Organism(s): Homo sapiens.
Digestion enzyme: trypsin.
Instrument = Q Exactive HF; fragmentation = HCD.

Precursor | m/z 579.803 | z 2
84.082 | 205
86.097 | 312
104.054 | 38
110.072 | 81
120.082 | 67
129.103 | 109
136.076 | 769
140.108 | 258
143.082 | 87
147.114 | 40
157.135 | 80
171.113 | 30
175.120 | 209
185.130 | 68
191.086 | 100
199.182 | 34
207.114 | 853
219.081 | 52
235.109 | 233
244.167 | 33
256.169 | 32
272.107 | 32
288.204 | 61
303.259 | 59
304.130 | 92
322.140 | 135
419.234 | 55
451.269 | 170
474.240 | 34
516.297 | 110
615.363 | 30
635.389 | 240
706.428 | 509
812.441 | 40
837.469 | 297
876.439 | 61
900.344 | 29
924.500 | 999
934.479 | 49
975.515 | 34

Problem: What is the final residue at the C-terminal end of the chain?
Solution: R, arginine.

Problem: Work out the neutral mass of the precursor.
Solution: 1157.591 Da, where the mass equals 2 times (m/z − 1.00728).

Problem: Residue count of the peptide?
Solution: Residue count: 9.

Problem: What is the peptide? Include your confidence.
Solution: AYSMAK[+56.0262]YLR (0.90)

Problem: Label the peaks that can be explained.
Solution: 924.500: y7, 207.114: a2, 136.076: imm. Y, 706.428: y5, 86.097: imm. L/I, 837.469: y6, 635.389: y4, 235.109: b2, 175.120: y1, 451.269: y3, 322.140: b3, 191.086: SM-CO internal, 304.130: b3-H2O, 288.204: y2, 419.234: y6++, 219.081: SM internal, 104.054: imm. M, 474.240: SMAK[+56.0262] internal, 256.169: AK[+56.0262] internal

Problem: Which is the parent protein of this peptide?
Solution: Profilin-2 (PFN2, P35080), residues 128 to 136.